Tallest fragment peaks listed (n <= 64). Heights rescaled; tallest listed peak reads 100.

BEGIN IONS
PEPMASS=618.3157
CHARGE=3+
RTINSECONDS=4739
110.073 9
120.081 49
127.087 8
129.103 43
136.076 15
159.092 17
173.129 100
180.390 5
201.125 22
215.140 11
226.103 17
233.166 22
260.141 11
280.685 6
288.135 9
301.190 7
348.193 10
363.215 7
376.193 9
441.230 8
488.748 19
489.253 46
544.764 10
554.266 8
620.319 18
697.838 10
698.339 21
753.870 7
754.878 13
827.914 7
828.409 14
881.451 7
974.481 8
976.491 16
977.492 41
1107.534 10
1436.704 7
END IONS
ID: SIFLTWEPPKYDGGSR [good, 90%]
Modified residues: none; Chemical formula: C86H125N21O25; Calculated mass: 1851.9155 Da; Precursor mass error: +5.2 ppm; Matched intensity: 46%; Measured neutral mass: 1851.925 Da; Order not fixed by the main ion series: S1-I2, L4-E7, P8-D12, G13-R16
Labelled peaks: 120.081 = imm F, 136.076 = imm Y, 159.092 = imm W, 173.129 = a2, 201.125 = b2, 215.140 = int. LT, 260.141 = int. TW-CO, 288.135 = int. TW, 348.193 = b3, 376.193 = y4, 488.748 = y9 2+, 544.764 = y10-NH3 2+, 976.491 = y9

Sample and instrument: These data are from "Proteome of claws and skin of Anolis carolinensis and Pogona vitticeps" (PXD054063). The study covers Anolis carolinensis and Pogona vitticeps. Tissue lysed in urea/thiourea/CHAPSO/DTT at 70 °C, homogenized, reduced, alkylated, SP3 bead cleanup, trypsin/LysC digestion, SPE; nano-LC Ultimate 3000 with Orbitrap Exploris 480 and FAIMS. The proteins were cleaved with trypsin. The mass spectrometer used was Orbitrap Exploris 480, with HCD as the fragmentation method.